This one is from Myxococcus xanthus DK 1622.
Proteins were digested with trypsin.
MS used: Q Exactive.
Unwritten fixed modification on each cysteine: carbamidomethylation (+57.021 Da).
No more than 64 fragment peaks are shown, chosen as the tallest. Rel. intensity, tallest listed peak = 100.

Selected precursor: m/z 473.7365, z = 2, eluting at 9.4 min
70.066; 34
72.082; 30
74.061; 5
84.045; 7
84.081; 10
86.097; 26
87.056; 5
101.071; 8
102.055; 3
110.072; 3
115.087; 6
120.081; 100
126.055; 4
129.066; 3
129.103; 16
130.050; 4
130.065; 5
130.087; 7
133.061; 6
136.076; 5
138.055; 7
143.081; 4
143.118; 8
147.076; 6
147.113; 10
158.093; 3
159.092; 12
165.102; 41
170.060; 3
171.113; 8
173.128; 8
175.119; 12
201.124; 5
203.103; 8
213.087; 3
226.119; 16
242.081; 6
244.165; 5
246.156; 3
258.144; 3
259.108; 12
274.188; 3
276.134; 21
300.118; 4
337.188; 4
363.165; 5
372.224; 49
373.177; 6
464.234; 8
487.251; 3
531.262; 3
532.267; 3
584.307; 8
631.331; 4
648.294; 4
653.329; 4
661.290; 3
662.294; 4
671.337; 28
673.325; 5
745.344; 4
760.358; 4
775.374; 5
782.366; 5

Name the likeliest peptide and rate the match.
#1 FQSPDPQK - 99%

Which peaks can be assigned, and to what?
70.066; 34 P immonium
72.082; 30 unknown
74.061; 5 unknown
84.045; 7 Q-NH3 immonium
84.081; 10 K-NH3 immonium
86.097; 26 unknown
87.056; 5 unknown
101.071; 8 Q immonium
102.055; 3 unknown
110.072; 3 unknown
115.087; 6 unknown
120.081; 100 F immonium
126.055; 4 unknown
129.066; 3 unknown
129.103; 16 y1-H2O+
130.050; 4 unknown
130.065; 5 unknown
130.087; 7 y1-NH3+
133.061; 6 unknown
136.076; 5 unknown
138.055; 7 unknown
143.081; 4 unknown
143.118; 8 unknown
147.076; 6 unknown
147.113; 10 y1+
158.093; 3 unknown
159.092; 12 unknown
165.102; 41 unknown
170.060; 3 unknown
171.113; 8 unknown
173.128; 8 unknown
175.119; 12 unknown
201.124; 5 unknown
203.103; 8 unknown
213.087; 3 PD internal
226.119; 16 PQ internal
242.081; 6 unknown
244.165; 5 unknown
246.156; 3 unknown
258.144; 3 y2-NH3+
259.108; 12 b2-NH3+
274.188; 3 unknown
276.134; 21 b2+
300.118; 4 SPD internal
337.188; 4 unknown
363.165; 5 b3+
372.224; 49 y3+
373.177; 6 unknown
464.234; 8 unknown
487.251; 3 y4+
531.262; 3 unknown
532.267; 3 unknown
584.307; 8 y5+
631.331; 4 unknown
648.294; 4 unknown
653.329; 4 y6-H2O+
661.290; 3 unknown
662.294; 4 unknown
671.337; 28 y6+
673.325; 5 unknown
745.344; 4 unknown
760.358; 4 unknown
775.374; 5 unknown
782.366; 5 y7-NH3+